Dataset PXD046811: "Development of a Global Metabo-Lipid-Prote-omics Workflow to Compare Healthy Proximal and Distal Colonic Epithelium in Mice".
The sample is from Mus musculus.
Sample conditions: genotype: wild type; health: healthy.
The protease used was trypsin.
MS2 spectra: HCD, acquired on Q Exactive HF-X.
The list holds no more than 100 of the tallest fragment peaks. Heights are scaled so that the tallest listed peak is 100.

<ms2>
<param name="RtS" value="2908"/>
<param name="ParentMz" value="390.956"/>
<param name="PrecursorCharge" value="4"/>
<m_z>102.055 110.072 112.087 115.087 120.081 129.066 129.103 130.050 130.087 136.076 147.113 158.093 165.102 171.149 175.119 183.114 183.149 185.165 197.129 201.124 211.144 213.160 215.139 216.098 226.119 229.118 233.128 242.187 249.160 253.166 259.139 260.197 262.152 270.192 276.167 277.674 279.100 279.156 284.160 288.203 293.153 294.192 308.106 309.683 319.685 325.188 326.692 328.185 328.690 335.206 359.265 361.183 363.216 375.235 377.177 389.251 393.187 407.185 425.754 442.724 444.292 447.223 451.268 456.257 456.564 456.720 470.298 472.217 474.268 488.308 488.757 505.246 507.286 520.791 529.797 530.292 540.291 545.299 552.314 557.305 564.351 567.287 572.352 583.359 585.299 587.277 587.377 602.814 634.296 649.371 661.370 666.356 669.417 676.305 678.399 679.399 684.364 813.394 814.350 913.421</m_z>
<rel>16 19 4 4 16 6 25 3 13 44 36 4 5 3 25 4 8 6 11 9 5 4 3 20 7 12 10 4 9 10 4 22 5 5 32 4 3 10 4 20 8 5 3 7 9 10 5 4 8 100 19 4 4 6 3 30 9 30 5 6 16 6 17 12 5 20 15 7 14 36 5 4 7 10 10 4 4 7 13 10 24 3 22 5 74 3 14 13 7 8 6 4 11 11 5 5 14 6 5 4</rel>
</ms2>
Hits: {"QLE(-h2o)EGHHVPYITR": "45%", "QLEE(-h2o)GHHVPYITR": "45%"}
Too few site-determining ions to place the modification firmly.
Taxon: Mus musculus | Observed mass: 1559.795 Da
Ion assignments for the leading candidate:
- 102.055: imm E
- 110.072: imm H
- 112.087: imm R-17
- 136.076: imm Y
- 158.093: y1-17
- 175.119: y1
- 259.139: y2-17
- 276.167: y2
- 325.188: y5(2+)
- 389.251: y3
- 407.185: b7(2+)
- 456.720: b8(2+)
- 505.246: b9(2+)
- 540.291: y9(2+)
- 552.314: y4
- 649.371: y5
- 676.305: b6